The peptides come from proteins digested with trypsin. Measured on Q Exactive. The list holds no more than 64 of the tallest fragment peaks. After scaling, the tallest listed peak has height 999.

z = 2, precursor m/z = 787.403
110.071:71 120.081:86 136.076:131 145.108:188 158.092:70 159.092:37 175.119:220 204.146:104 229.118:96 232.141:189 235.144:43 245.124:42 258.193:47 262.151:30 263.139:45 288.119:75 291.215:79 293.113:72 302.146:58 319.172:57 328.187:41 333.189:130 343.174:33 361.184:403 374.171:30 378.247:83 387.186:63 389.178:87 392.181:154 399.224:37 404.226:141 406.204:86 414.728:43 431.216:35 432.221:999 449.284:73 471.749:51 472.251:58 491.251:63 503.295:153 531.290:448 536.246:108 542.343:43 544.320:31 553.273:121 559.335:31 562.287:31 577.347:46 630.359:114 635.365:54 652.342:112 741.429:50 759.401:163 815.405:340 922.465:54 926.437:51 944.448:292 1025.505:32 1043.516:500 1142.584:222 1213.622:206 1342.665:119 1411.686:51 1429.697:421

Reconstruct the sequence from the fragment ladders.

The precursor ion at m/z 787.403 carries charge 2+, so its neutral mass is 1572.791 Da.

y ladder from the C-terminus, baseline water + proton = 19.018:
y1 175.119: +156.101 = R
y2 262.151: +87.032 = S
y3 319.172: +57.021 = G
y4 406.204: +87.032 = S
y5 553.273: +147.069 = F
y6 652.342: +99.069 = V
y7 815.405: +163.063 = Y
y8 944.448: +129.043 = E
y9 1043.516: +99.068 = V
y10 1142.584: +99.068 = V
y11 1213.622: +71.038 = A
y12 1342.665: +129.043 = E
Delta mass, final y ion to intact peptide (MH+): 231.13 = S with the terminal +144.10

In the b series, reading runs from the N-terminus and begins at a proton (1.007):
b1 232.141: +231.134 = S with the terminal +144.10
b2 361.184: +129.043 = E
b3 432.221: +71.037 = A
b4 531.290: +99.069 = V
b5 630.359: +99.069 = V
b6 759.401: +129.042 = E
b7 922.465: +163.064 = Y

The peptide that matches is [iTRAQ4plex]-SEAVVEYVFSGSR, with a calculated mass of 1572.791 Da.

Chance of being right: 99%
Ion assignments:
| m/z | ion |
|---|---|
| 120.081 | imm F |
| 136.076 | imm Y |
| 145.108 | whole tag |
| 158.092 | y1-NH3 |
| 175.119 | y1 |
| 204.146 | a1 |
| 229.118 | VE internal |
| 232.141 | b1 |
| 235.144 | YV-CO internal |
| 245.124 | y2-NH3 |
| 262.151 | y2 |
| 263.139 | YV internal |
| 293.113 | EY internal |
| 302.146 | y3-NH3 |
| 319.172 | y3 |
| 328.187 | VVE internal |
| 333.189 | a2 |
| 343.174 | b2-H2O |
| 361.184 | b2 |
| 374.171 | VEY-H2O internal |
| 389.178 | y4-NH3 |
| 392.181 | VEY internal |
| 399.224 | EAVV internal |
| 404.226 | a3 |
| 406.204 | y4 |
| 432.221 | b3 |
| 491.251 | VVEY internal |
| 503.295 | a4 |
| 531.290 | b4 |
| 536.246 | y5-NH3 |
| 553.273 | y5 |
| 630.359 | b5 |
| 652.342 | y6 |
| 759.401 | b6 |
| 815.405 | y7 |
| 922.465 | b7 |
| 926.437 | y8-H2O |
| 944.448 | y8 |
| 1025.505 | y9-H2O |
| 1043.516 | y9 |
| 1142.584 | y10 |
| 1213.622 | y11 |
| 1342.665 | y12 |